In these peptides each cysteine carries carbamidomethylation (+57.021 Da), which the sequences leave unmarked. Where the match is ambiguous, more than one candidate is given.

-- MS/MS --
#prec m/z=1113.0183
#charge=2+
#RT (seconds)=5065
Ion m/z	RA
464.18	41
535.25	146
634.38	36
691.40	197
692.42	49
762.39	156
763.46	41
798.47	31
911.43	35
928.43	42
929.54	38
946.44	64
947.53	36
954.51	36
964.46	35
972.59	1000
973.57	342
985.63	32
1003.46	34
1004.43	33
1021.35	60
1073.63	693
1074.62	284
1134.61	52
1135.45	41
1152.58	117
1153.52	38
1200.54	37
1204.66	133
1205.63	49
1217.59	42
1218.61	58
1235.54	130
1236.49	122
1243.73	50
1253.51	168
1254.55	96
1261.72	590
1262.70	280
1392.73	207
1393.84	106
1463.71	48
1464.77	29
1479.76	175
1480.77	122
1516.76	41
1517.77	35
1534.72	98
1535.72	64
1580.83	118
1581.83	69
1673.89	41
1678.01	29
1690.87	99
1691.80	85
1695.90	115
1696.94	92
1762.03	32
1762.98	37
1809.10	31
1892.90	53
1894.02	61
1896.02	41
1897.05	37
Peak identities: y4 at 464.18; y5 at 535.25; y6 at 634.38; y7 at 691.40; y8 at 762.39; y10 at 972.59; y11 at 1073.63; y12 at 1204.66; y13 at 1261.72; y14 at 1392.73; y15 at 1479.76; y16 at 1580.83; y17 at 1695.90; y19 at 1896.02; b9 at 964.46; b10 at 1021.35; b11 at 1152.58; b12 at 1253.51; b14 at 1463.71; b15 at 1534.72; b17 at 1690.87; b19 at 1892.90; y10-H2O at 954.51; y13-H2O at 1243.73; b9-H2O at 946.44; b10-H2O at 1003.46; b11-H2O at 1134.61; b12-H2O at 1235.54; b15-H2O at 1516.76; b17-NH3 at 1673.89; y7 M+1 at 692.42; y8 M+1 at 763.46; y10 M+1 at 973.57; y11 M+1 at 1074.62; b11 M+1 at 1153.52; y12 M+1 at 1205.63; b12 M+1 at 1254.55; y13 M+1 at 1262.70; y14 M+1 at 1393.84; b14 M+1 at 1464.77; y15 M+1 at 1480.77; b15 M+1 at 1535.72; y16 M+1 at 1581.83; b17 M+1 at 1691.80; y17 M+1 at 1696.94; b19 M+1 at 1894.02; y19 M+1 at 1897.05
Peptide candidates:
  NSQSLDTSMGMTPLAGVAMGTR | 50%
  NSQSIDTSMGMTPLAGVAMGTR | 50%
These differ only by I and L, which have the same mass.
Neutral mass: 2224.022 Da

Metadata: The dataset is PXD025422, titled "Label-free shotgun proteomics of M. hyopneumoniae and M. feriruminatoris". Species listed for the study: Mesomycoplasma hyopneumoniae 232 and Mycoplasma feriruminatoris. Washed cell pellets lysed in urea or SDS (FASP) buffer, reduced, alkylated, digested with Lys-C then trypsin, C18 desalted; nanoLC C18 120 min gradient on LTQ-Orbitrap Velos Pro, positive DDA top-20 CID. The sample: strain: 232; material: cells; medium: Hayflick medium without glucose with 0.5% sodium pyruvate; time: 48 h growth. Proteins were subjected to digestion with trypsin. How were the spectra acquired? On LTQ Orbitrap Velos, using CID. Fragment masses are of low resolution, good to about 0.5 m/z.